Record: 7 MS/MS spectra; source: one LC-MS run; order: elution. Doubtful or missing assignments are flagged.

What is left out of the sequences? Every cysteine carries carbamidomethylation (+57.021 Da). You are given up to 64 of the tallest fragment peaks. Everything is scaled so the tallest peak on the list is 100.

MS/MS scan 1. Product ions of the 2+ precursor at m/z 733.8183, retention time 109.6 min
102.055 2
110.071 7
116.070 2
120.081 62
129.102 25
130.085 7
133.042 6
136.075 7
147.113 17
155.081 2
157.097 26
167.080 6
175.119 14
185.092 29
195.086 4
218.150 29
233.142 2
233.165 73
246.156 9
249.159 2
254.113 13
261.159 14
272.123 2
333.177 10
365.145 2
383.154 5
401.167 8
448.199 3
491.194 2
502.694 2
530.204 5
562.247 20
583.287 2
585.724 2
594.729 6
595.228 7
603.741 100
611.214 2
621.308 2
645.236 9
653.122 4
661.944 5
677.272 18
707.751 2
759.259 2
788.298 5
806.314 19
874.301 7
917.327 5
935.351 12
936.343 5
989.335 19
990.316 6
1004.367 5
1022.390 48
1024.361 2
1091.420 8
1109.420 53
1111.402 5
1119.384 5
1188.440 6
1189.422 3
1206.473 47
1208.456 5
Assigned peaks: 147.113 = y1 +K | 218.150 = y2 +A | 333.177 = y3 +D | 448.199 = y4 +D | 562.247 = y5 +N | 677.272 = y6 +D | 806.314 = y7 +E | 935.351 = y8 +E | 1022.390 = y9 +S | 1109.420 = y10 +S | 1206.473 = y11 +P | 603.741 = y11^2+ | 261.159 = b2 +FL | 129.102 = y1-18 | 130.085 = y1-17 | 788.298 = y7-18 | 502.694 = y9-18^2+ | 1091.420 = y10-18 | 594.729 = y11-18^2+ | 595.228 = y11-17^2+ | 233.165 = a2 | 157.097 = internal PS-28 | 167.080 = internal PS-18 | 185.092 = internal PS | 254.113 = internal PSS-18 | 272.123 = internal PSS | 401.167 = internal PSSE | 645.236 = internal PSSEED | 102.055 = immonium E | 120.081 = immonium F
Interpretation: FLPSSEEDNDDAK [0.99]
Formula: C61H91N15O27; Backbone bonds with an ion: 11 of 12; Order not fixed by the main ion series: F1-L2

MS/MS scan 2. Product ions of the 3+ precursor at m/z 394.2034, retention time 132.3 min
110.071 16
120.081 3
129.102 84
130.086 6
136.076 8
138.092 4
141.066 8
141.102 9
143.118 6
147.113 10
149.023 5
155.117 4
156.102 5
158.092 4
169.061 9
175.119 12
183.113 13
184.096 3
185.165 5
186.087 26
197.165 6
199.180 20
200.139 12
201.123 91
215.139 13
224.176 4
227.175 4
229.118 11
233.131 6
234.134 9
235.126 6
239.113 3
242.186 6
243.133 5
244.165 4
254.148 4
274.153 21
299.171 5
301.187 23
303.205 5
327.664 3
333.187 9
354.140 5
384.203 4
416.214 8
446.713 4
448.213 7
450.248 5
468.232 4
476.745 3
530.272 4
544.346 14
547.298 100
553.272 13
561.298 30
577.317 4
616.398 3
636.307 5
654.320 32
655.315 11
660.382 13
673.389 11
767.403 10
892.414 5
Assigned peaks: 147.113 = y1 +K | 244.165 = y2 +P | 301.187 = y3 +G | 416.214 = y4 +D | 553.272 = y5 +H | 654.320 = y6 +T | 327.664 = y6^2+ | 767.403 = y7 +I | 384.203 = y7^2+ | 476.745 = y9^2+ +AN | 229.118 = b2 +DL | 129.102 = y1-18 | 130.086 = y1-17 | 636.307 = y6-18 | 468.232 = y9-17^2+ | 201.123 = a2 | 299.171 = internal LAN | 354.140 = internal THD | 110.071 = immonium H
Interpretation: DLANITHDGPK [0.99]
Formula: C50H81N15O18; Backbone bonds with an ion: 8 of 10; Order not fixed by the main ion series: D1-L2, A3-N4

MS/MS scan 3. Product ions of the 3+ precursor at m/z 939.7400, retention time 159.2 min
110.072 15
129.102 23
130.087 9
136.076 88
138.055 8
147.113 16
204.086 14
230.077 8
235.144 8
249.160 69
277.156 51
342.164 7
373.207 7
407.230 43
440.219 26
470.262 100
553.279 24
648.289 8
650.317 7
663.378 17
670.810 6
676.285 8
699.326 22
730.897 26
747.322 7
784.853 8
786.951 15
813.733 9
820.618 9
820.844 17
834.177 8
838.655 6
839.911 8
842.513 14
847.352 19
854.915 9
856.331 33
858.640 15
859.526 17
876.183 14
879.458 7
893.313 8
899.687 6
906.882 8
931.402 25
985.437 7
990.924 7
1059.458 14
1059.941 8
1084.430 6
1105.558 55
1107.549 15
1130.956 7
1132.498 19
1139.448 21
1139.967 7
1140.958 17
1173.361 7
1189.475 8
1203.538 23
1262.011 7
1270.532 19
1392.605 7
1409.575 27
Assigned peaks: 147.113 = y1 +K | 407.230 = y3 +PY | 650.317 = y5 +NE | 879.458 = y7 +TK | 1105.558 = y9 +PE | 553.279 = y9^2+ | 990.924 = y16^2+ | 1059.458 = y17^2+ +H | 1270.532 = y20^2+ +YVC | 277.156 = b2 +YL | 440.219 = b3 +Y | 699.326 = b5 +VC | 856.331 = b13^2+ | 1140.958 = b18^2+ | 129.102 = y1-18 | 130.087 = y1-17 | 1203.538 = y10-17 | 1130.956 = y18-17^2+ | 1262.011 = y20-17^2+ | 249.160 = a2 | 230.077 = internal ND | 110.072 = immonium H | 136.076 = immonium Y
Interpretation: YLYVCHYCHEGNDPETKNEPYK via the M+1 peak [0.90]
Formula: C124H174N32O40S2; Backbone bonds with an ion: 10 of 21; Order not fixed by the main ion series: Y1-L2, V4-C5, Y7-D13, P14-E15, T16-K17, P20-Y21

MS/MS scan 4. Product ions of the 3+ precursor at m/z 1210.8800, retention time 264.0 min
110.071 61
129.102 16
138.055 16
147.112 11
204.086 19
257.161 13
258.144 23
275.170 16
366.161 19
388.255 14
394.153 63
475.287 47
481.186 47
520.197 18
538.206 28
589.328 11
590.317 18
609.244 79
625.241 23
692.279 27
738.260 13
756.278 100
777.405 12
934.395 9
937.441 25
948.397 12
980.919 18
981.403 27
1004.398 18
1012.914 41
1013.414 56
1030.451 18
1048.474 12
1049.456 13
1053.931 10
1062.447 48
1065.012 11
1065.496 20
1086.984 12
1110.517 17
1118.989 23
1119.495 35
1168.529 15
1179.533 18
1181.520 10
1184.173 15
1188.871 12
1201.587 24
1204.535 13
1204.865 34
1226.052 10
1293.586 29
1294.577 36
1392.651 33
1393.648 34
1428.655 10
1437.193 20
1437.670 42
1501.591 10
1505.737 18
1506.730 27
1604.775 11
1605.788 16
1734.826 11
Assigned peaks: 147.112 = y1 +K | 275.170 = y2 +Q | 388.255 = y3 +L | 475.287 = y4 +S | 589.328 = y5 +N | 777.405 = y7 +ST | 937.441 = y8 +C | 1065.496 = y9 +Q | 1179.533 = y10 +N | 1294.577 = y11 +N[Deamidated] | 1393.648 = y12 +V | 1506.730 = y13 +I | 1605.788 = y14 +V | 1734.826 = y15 +E | 1065.012 = y19^2+ | 1437.670 = y25^2+ | 1013.414 = b18^2+ | 1119.495 = b20^2+ +VI | 129.102 = y1-18 | 257.161 = y2-18 | 258.144 = y2-17 | 1048.474 = y9-17 | 1428.655 = y25-18^2+ | 1110.517 = b20-18^2+ | 1204.865 = precursor-18^3+ | 110.071 = immonium H
Interpretation: CIHSGAMPQNYQDSLGHEVIVN[Deamidated]NQCSTNSLQK [0.55] or CIHSGAMPQNYQDSLGHEVIVNN[Deamidated]QCSTNSLQK [0.40]
The site of the modification is ambiguous.

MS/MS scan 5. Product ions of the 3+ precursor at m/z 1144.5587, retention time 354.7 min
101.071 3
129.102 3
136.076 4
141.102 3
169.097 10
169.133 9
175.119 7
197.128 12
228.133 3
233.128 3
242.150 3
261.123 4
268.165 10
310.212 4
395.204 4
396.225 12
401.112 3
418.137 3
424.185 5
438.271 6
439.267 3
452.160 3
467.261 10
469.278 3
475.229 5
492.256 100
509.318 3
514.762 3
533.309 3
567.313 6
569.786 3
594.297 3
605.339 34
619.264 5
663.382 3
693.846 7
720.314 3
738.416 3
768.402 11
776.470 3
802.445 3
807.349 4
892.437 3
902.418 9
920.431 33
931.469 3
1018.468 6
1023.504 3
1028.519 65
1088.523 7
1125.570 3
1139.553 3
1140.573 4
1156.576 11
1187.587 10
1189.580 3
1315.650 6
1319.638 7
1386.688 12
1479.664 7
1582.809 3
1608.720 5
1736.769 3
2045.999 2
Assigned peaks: 175.119 = y1 +R | 395.204 = y3 +GY | 492.256 = y4 +P | 605.339 = y5 +L | 768.402 = y6 +Y | 931.469 = y7 +Y | 1028.519 = y8 +P | 514.762 = y8^2+ | 1156.576 = y9 +Q | 1319.638 = y10 +Y | 1479.664 = y11 +C | 1608.720 = y12 +E | 1736.769 = y13 +Q | 619.264 = b5 | 720.314 = b6 +T | 807.349 = b7 +S | 920.431 = b8 +L | 1088.523 = b10 +PA | 1187.587 = b11 +V | 594.297 = b11^2+ | 1315.650 = b12 +Q | 1386.688 = b13 +A | 693.846 = b13^2+ | 1582.809 = b15 +PV | 475.229 = y4-17 | 1139.553 = y9-17 | 902.418 = b8-18 | 892.437 = a8 | 141.102 = internal PA-28 | 169.097 = internal PA | 169.133 = internal PV-28 | 197.128 = internal PV | 228.133 = internal VQ | 233.128 = internal PY-28 | 242.150 = internal IQ | 261.123 = internal PY | 268.165 = internal PAV | 310.212 = internal PVI | 396.225 = internal PAVQ | 418.137 = internal QEC | 424.185 = internal PYY | 438.271 = internal PVIQ | 452.160 = internal CYQ | 467.261 = internal PAVQA | 567.313 = internal PVIQE | 101.071 = immonium Q | 136.076 = immonium Y
Interpretation: KCCGLTSLPAVQAPVIQECYQPYYLPGYR [0.99]
Formula: C154H235N39O44S3; Backbone bonds with an ion: 21 of 28; Order not fixed by the main ion series: K1-L5, P9-A10, P14-V15, G27-Y28

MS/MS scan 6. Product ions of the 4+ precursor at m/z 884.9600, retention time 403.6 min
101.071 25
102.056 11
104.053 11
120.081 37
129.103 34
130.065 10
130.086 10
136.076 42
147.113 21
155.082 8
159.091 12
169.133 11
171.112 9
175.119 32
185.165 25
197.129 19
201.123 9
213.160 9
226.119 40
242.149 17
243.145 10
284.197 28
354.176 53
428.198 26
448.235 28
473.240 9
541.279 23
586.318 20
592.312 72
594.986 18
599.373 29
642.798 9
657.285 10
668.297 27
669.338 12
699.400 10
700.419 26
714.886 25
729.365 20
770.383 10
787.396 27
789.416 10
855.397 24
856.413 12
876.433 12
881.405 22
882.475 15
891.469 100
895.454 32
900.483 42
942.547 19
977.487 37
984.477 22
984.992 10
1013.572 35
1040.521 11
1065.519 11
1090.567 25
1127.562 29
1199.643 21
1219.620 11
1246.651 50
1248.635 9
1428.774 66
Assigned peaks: 147.113 = y1 +K | 592.312 = y5 | 729.365 = y6 +H | 876.433 = y7 +F | 977.487 = y8 +T | 1090.567 = y9 +I | 1428.774 = y12 +PQL | 714.886 = y12^2+ | 891.469 = y16^2+ | 787.396 = b7 | 900.483 = b8 +L | 129.103 = y1-18 | 130.086 = y1-17 | 243.145 = y2-18 | 657.285 = b6-17 | 770.383 = b7-17 | 882.475 = b8-18 | 226.119 = internal PGA | 284.197 = internal GII | 354.176 = internal QPQ | 428.198 = internal LPCG | 473.240 = internal PVFE | 541.279 = internal PCGII | 669.338 = internal PCGIIQ | 101.071 = immonium Q | 102.056 = immonium E | 120.081 = immonium F
Interpretation: NSPVFELLPCGIIQGEPGAQPQLITFHPSFNK via the M+1 peak [0.90]
Formula: C162H247N41O46S; Backbone bonds with an ion: 10 of 31; Order not fixed by the main ion series: N1-L7, P9-E16, P17-Q20, P21-L23, P28-N31

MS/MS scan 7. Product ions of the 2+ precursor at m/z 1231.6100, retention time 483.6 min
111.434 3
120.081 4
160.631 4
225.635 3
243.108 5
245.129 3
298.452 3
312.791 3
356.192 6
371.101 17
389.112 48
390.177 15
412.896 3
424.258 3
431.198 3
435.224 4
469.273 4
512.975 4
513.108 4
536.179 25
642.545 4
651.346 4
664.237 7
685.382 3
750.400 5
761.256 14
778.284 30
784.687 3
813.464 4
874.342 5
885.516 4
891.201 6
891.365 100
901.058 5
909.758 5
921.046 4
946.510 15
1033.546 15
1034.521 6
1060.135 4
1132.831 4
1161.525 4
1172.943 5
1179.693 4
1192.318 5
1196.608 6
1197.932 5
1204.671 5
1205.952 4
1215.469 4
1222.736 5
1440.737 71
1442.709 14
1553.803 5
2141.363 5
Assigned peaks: 651.346 = y5 | 750.400 = y6 +V | 946.510 = y8 +PV | 1033.546 = y9 +S | 1196.608 = y10 +Y | 1440.737 = y12 +PF | 1553.803 = y13 +L | 664.237 = b6-17 | 778.284 = b7-17 | 891.365 = b8-17 | 243.108 = internal QN | 356.192 = internal QNL | 469.273 = internal QNLL | 120.081 = immonium F
Interpretation: CSSAFQNLLPFYSPVVEDFIK via the M+1 peak [0.90]
Formula: C115H169N25O33S; Backbone bonds with an ion: 7 of 20; Order not fixed by the main ion series: C1-L8, P10-F11, P14-V15, E17-K21

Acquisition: Taxon: Homo sapiens. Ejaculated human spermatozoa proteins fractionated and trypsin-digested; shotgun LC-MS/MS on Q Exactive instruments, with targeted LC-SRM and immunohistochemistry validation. Sample details: material: ejaculated spermatozoa. Proteins were cut into peptides with trypsin. The method of fragmentation was HCD.